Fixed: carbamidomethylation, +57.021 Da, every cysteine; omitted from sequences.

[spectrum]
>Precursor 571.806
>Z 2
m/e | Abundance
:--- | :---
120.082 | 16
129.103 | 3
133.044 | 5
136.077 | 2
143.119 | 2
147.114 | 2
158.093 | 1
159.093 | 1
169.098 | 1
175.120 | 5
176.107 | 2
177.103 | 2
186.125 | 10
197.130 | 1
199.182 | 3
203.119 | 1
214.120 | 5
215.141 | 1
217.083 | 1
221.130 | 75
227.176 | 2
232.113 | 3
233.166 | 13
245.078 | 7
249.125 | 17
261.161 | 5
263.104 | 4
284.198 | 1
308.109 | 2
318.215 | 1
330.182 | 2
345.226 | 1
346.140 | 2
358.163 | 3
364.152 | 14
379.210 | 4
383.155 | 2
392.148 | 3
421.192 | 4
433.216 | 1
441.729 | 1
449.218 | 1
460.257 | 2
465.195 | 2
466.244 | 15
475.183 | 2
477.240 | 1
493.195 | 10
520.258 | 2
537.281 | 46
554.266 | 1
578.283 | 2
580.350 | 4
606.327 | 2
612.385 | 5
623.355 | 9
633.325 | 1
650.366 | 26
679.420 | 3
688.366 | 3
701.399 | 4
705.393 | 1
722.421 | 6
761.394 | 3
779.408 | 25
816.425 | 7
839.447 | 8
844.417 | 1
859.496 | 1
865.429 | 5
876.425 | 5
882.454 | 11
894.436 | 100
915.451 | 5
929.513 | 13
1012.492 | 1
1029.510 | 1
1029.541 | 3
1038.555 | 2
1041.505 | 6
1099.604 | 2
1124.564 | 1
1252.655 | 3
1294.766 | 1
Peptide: LFCVGFTK(+43.01)K 40%
Measured neutral mass: 1141.597 Da
Interpreted peaks:
m/z 120.08: immonium F
m/z 129.10: y1-H2O
m/z 133.04: immonium C(cam)
m/z 147.11: y1
m/z 233.17: a2
m/z 261.16: b2
m/z 318.22: y2
m/z 421.19: b3
m/z 433.22: y7-NH3++
m/z 441.73: y7++
m/z 520.26: b4
m/z 606.33: y5-NH3
m/z 623.36: y5
m/z 705.39: y6-NH3
m/z 722.42: y6
m/z 865.43: y7-NH3
m/z 882.45: y7
m/z 1012.49: y8-NH3

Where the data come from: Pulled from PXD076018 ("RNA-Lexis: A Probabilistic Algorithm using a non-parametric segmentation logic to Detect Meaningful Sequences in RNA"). Source species: Homo sapiens. The digestion used trypsin. Note that the instrument was Orbitrap Exploris 480. The software merged each recognised isotope cluster into one peak at charge 1.